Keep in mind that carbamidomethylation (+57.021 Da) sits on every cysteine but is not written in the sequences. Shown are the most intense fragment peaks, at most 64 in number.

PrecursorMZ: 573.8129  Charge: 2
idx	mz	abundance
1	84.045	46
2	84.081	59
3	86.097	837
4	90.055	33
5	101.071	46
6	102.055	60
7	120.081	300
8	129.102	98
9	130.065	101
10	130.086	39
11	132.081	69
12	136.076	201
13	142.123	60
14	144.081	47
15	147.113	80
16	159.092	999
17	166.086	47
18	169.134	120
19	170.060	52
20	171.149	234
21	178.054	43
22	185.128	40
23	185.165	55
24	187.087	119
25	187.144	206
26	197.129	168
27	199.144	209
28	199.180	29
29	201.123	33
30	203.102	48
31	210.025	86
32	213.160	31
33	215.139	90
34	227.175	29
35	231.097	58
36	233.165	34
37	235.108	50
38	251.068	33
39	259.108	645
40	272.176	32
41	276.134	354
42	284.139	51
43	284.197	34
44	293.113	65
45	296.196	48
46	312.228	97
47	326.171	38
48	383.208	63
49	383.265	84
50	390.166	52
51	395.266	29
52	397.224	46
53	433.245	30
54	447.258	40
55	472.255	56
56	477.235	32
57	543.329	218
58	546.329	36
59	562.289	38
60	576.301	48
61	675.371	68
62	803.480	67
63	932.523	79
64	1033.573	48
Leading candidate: VVIAYEPVWA (99%)
Molecular formula: C57H83N11O14
Calculated monoisotopic mass: 1145.6121 Da
Precursor error: -0.7 ppm
Bonds covered: 7 of 9
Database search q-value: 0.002
Source protein: Triosephosphate isomerase (PLOB_00039822, A0ABN8P8G2)
Protein positions: 159-168
Species: Porites lobata
Measured neutral mass: 1145.611 Da
Stretches of unproven order: P7-V8
Interpreted peaks: 159.092 imm. W, 86.097 imm. L/I, 276.134 y2, 171.149 a2, 199.144 b2, 136.076 imm. Y, 197.129 internal-PV, 169.134 internal-PV-CO, 312.228 b3, 383.265 b4, 675.371 b6, 293.113 internal-YE, 383.208 internal-PVW, 102.055 imm. E, 472.255 y4, 185.165 internal-VI-CO, 390.166 internal-YEP, 235.108 internal-AY, 84.045 imm. E-H2O, 185.128 internal-IA, 447.258 internal-VIAY, 326.171 internal-EPV, 546.329 b5, 284.197 internal-VIA, 90.055 y1, 477.235 internal-IAYE, 213.160 internal-VI

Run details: The sample material stems from Porites lobata. Sample details: material: coral fragment; extract: host S9 post-mitochondrial protein fraction, tryptic digest. Protease for the digest: trypsin. Which instrument and fragmentation? Q Exactive and HCD.